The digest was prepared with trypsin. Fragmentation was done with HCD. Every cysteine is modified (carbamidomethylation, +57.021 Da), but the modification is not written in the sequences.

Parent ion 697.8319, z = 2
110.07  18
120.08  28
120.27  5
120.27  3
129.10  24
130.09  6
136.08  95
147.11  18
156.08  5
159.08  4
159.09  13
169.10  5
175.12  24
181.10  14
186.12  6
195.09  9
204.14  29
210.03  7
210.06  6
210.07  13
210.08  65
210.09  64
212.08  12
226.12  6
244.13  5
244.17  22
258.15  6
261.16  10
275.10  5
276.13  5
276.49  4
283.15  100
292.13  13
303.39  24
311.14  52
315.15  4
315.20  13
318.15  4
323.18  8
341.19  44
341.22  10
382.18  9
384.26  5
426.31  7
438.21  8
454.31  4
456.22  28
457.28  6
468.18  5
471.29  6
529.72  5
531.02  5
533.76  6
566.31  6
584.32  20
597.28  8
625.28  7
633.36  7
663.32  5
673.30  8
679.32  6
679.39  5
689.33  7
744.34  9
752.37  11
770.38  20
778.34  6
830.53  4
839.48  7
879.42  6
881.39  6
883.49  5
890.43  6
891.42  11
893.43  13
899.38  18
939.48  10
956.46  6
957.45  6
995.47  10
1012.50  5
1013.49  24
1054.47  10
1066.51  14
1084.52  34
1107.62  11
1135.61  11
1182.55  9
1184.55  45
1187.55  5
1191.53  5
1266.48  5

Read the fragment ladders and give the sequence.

The precursor ion at m/z 697.8319 carries charge 2+, so its neutral mass is 1393.649 Da.

y ladder (C-terminus first), start = water + proton (19.018):
y1 147.11: +128.09 = K
y2 204.14: +57.03 = G
y3 341.19: +137.05 = H
y4 456.22: +115.03 = possibly D
y5 584.32: +128.10 = K
y? 770.38: +186.06 = a gap that fits W, or A + D, or E + G (order open)
y? 956.46: +186.08 = W
y? 1013.49: +57.03 = G
y? 1084.52: +71.03 = A
MH+ exceeds the last y ion by 310.14, corresponding to a gap that fits F + Y (order open)

Reading the b ions from the N-terminus, with a proton (1.007) as the start:
b2 311.14: +310.13 = a gap that fits F + Y (order open)
b3 382.18: +71.04 = A
b5 625.28: +243.10 = a gap that fits D + Q, or E + N, or G + W (order open)
b? 1054.47: +429.19 = a gap, left open
b? 1191.53: +137.06 = H
Beyond the last b ion, up to the whole peptide (MH+, less water): 185.12 = a gap that fits G + K (order open)

From these steps alone: [310.13 Da]AGW[186.06 Da]K[115.03 Da]HGK.

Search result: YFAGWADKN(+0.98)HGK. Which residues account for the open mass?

The gap of 310.13 is YF, calculated 310.132.
The gap of 186.06 is AD, calculated 186.064.
The gap of 115.03 is N(+0.98), calculated 115.027.
The whole peptide comes to 1393.641 Da, against 1393.649 measured.

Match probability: 99%
Matched peaks:
mz,ion
110.07,H immonium
120.08,F immonium
129.10,y1-18
130.09,y1-17
136.08,Y immonium
147.11,y1
159.09,W immonium
186.12,y2-18
195.09,HG internal
204.14,y2
244.13,DK internal
276.13,FAG internal
283.15,a2
311.14,b2
315.15,AGW internal
323.18,y3-18
341.19,y3
382.18,b3
438.21,y4-18
456.22,y4
533.76,y10-18^2
584.32,y5
597.28,a5
625.28,b5
752.37,y7-18
770.38,y7
956.46,y8
995.47,y9-18
1013.49,y9
1054.47,b9
1066.51,y10-18
1084.52,y10
1191.53,b10